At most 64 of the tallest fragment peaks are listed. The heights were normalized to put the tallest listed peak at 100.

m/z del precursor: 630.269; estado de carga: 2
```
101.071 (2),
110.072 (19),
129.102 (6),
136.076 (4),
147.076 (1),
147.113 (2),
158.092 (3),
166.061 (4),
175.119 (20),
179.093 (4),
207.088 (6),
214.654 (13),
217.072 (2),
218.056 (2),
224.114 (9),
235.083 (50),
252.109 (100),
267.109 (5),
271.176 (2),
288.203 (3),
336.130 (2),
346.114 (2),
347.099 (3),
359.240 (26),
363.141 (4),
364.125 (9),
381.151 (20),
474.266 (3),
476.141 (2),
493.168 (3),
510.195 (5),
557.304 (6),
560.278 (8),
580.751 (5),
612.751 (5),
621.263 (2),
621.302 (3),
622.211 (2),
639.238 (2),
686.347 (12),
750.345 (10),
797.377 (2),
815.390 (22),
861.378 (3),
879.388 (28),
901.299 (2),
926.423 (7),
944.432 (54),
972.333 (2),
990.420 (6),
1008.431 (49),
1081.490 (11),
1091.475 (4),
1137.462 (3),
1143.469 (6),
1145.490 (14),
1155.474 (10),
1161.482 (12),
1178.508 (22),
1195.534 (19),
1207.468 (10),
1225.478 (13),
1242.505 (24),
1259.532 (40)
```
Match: NHEEEM[Oxidation]N[Deamidated]ALR
How sure: 99%
PTMs: oxidation on M6 and deamidation on N7 | Monoisotopic mass: 1258.5248 Da | Matched intensity: 73%
Peak assignments:
110.072: imm H
158.092: y(1)-NH3
175.119: y(1)
224.114: a(2)
235.083: b(2)-NH3
252.109: b(2)
267.109: HE internal
271.176: y(2)-NH3
288.203: y(2)
359.240: y(3)
363.141: b(3)-H2O
364.125: b(3)-NH3
381.151: b(3)
474.266: y(4)
493.168: b(4)-NH3
510.195: b(4)
557.304: y(5)-CH4SO
621.263: prec-H2O++
621.302: y(5)
622.211: b(5)-NH3
639.238: b(5)
686.347: y(6)-CH4SO
750.345: y(6)
815.390: y(7)-CH4SO
861.378: y(7)-H2O
879.388: y(7)
901.299: b(7)
944.432: y(8)-CH4SO
972.333: b(8)
990.420: y(8)-H2O
1008.431: y(8)
1081.490: y(9)-CH4SO
1145.490: y(9)
1259.532: prec

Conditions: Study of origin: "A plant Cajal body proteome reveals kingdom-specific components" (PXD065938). The sample material stems from Nicotiana benthamiana. The enzyme used for digestion was trypsin. Charge deconvolution was applied to those fragments whose charge was readable.